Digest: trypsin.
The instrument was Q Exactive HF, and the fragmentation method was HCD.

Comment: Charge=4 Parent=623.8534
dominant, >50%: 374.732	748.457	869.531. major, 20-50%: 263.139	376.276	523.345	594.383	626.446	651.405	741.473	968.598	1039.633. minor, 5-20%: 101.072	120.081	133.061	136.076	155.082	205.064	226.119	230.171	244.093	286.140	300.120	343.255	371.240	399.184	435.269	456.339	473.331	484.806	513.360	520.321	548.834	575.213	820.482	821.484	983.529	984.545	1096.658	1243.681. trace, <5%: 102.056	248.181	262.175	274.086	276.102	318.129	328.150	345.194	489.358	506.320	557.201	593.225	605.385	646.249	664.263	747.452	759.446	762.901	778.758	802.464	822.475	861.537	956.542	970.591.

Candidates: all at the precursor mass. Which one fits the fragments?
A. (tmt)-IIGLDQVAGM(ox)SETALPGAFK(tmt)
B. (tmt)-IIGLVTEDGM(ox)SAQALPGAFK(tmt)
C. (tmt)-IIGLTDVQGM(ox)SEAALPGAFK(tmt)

A - (tmt)-IIGLDQVAGM(ox)SETALPGAFK(tmt).

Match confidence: 99%
Peak identities:
y1 376.276
y2 523.345
y2^2 262.175
y3 594.383
y4 651.405
y5 748.457
y5^2 374.732
y6 861.537
y13^2 762.901
b1 343.255
b2 456.339
b3 513.360
b4 626.446
b5 741.473
b6 869.531
b7 968.598
b8 1039.633
b9 1096.658
b10 1243.681
y2-17 506.320
internal PG 155.082
internal GM(ox) 205.064
internal PGA 226.119
internal DQ 244.093
internal AGM(ox) 276.102
internal GLD 286.140
internal SET-18 300.120
internal SET 318.129
immonium Q 101.072
immonium E 102.056
immonium F 120.081
cleaved tag 230.171